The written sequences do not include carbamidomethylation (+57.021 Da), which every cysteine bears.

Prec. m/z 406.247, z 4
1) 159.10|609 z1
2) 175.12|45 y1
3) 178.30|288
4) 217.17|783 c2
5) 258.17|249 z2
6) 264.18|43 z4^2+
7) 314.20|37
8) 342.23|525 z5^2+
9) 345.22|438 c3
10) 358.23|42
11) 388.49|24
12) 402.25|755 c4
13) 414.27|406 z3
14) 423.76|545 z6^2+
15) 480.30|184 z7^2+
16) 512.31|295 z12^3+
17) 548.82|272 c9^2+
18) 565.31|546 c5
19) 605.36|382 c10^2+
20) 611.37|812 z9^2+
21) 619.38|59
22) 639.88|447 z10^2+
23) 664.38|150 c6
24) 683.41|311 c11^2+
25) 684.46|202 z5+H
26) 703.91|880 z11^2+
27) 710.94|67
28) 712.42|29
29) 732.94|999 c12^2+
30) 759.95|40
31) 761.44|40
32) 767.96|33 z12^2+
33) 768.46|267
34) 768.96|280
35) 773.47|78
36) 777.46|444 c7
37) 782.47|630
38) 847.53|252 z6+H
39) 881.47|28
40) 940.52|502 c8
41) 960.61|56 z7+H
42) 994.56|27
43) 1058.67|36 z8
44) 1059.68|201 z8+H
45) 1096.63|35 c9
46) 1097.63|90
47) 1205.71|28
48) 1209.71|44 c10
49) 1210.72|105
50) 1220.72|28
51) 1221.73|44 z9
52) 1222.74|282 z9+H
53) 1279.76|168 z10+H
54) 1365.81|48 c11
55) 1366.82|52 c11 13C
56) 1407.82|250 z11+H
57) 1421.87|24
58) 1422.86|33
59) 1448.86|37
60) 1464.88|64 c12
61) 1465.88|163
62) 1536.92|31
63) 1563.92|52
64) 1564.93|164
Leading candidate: AKQGYVIYRIRVR 0.99
Mods: none
Molecular formula: C74H124N24O17
Theoretical neutral mass: 1620.9576 Da
Intensity explained: 82%
Backbone bonds with an ion: 12 of 12
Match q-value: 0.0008
Protein match: Large ribosomal subunit protein eL15 (RPL15, P61313)
Residues: 55-67
Taxon: Homo sapiens

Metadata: The sample was obtained from Homo sapiens. Sample conditions: strain: U2OS; material: cells; genotype: HPF1 knockout; treatment: hydrogen peroxide; dose: 2 mM; time: 10 min; extract: nuclear soluble fraction, mono-ADP-ribose peptide enrichment. Digestion of the proteins employed trypsin. Tandem mass spectra were obtained on Orbitrap Fusion Lumos by means of ETD fragmentation.